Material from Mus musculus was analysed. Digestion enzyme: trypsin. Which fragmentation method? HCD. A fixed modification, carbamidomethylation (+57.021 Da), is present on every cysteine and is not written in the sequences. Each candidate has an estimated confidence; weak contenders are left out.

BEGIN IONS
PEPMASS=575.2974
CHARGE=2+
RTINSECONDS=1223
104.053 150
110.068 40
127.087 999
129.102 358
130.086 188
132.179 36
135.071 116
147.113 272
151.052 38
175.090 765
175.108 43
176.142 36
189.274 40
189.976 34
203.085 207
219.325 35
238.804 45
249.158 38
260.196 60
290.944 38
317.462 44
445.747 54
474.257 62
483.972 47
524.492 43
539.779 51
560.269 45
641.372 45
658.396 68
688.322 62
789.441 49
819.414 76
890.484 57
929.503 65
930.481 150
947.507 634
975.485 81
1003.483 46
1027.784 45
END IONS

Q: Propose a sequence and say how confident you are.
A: AMGTMNRQLK
Est. probability: 99%

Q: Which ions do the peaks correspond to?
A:
  147.113 y1
  260.196 y2
  658.396 y5
  789.441 y6
  890.484 y7
  445.747 y7++
  947.507 y8
  474.257 y8++
  539.779 y9++
  203.085 b2
  1003.483 b9
  129.102 y1-H2O
  130.086 y1-NH3
  641.372 y5-NH3
  929.503 y8-H2O
  930.481 y8-NH3
  175.090 a2
  975.485 a9
  104.053 M immonium